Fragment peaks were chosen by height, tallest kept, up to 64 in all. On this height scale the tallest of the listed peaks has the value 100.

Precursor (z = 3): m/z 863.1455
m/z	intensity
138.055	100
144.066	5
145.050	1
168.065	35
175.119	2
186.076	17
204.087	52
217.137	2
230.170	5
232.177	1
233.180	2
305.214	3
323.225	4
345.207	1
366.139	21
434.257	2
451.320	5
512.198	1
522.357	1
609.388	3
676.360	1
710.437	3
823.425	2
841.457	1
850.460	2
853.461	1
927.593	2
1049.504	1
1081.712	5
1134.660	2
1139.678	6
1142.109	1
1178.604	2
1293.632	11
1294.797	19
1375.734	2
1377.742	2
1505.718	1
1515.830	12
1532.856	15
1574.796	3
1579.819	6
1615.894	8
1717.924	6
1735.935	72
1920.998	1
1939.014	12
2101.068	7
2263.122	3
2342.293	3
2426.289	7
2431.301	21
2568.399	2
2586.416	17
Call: MLGGEEEK[TMTpro]DPDAQK[TMTpro]K[TMTpro], moderate
Neutral mass: 2586.415 Da
Identified fragments:
  451.32 y1
  1294.80 y6
  1178.60 b8
  1293.63 b9
  1505.72 b11
  217.14 a2
  305.21 cleaved tag

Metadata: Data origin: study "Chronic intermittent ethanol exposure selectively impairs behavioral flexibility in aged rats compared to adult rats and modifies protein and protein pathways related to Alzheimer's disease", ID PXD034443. The sample originates from Rattus norvegicus. Sample conditions: material: hippocampus; time: young adult (8 weeks old at start); tmt mix: ethanol gavage and water gavage rats; fraction: 20. Proteolytic enzyme: trypsin. Mass spectrometer used: Q Exactive HF.